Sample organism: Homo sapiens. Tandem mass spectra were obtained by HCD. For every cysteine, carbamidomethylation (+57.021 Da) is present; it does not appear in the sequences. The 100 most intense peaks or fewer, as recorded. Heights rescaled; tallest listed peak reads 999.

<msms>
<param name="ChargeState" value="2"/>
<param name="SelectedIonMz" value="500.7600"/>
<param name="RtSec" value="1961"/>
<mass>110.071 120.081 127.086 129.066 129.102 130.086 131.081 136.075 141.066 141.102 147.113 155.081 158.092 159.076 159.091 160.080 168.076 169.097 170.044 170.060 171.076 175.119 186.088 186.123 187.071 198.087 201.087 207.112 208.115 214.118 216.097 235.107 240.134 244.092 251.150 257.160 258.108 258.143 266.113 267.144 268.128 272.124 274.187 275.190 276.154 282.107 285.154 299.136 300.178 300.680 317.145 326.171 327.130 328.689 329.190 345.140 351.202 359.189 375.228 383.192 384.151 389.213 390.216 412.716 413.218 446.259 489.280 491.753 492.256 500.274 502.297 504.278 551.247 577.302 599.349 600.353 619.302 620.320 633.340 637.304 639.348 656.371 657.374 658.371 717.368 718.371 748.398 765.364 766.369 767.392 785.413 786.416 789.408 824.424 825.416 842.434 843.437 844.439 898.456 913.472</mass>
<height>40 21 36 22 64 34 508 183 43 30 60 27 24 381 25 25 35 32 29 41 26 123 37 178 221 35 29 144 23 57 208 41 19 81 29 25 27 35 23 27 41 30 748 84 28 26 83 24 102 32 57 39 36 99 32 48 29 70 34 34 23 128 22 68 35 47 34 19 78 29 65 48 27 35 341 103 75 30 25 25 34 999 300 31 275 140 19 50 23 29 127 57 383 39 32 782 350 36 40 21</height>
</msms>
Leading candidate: SAGEGPLDVR
How sure: 90%
Runners-up: n/a
PTMs: none
Molecular formula: C41H69N13O16
Precursor mass error: +6.9 ppm
Matched intensity: 68%
Bond coverage: 8 of 9
Order not shown by the fragments: P6-L7
Explained peaks:
- int. GP-CO, 127.086
- int. AG, 129.066
- a2, 131.081
- b2-H2O, 141.066
- int. GP, 155.081
- y1-NH3, 158.092
- b2, 159.076
- b2 isotope, 160.080
- y1, 175.119
- int. GE, 187.071
- b3-H2O, 198.087
- b3, 216.097
- int. GEG, 244.092
- y2-NH3, 257.160
- int. AGE, 258.108
- y2, 274.187
- y2 isotope, 275.190
- y5 2+, 300.178
- y5 2+ isotope, 300.680
- a4, 317.145
- int. PLD, 326.171
- b4-H2O, 327.130
- y6 2+, 328.689
- y6 2+ isotope, 329.190
- b4, 345.140
- int. GPLD, 383.192
- b5-H2O, 384.151
- y3, 389.213
- y3 isotope, 390.216
- y8-H2O 2+, 412.716
- y8-H2O 2+ isotope, 413.218
- prec-H2O 2+, 491.753
- y5, 599.349
- y5 isotope, 600.353
- y6-NH3, 639.348
- y6, 656.371
- y6 isotope, 657.374
- y6 2nd isotope, 658.371
- y7, 785.413
- y7 isotope, 786.416
- y8-H2O, 824.424
- y8, 842.434
- y8 isotope, 843.437
- y8 2nd isotope, 844.439
- y9, 913.472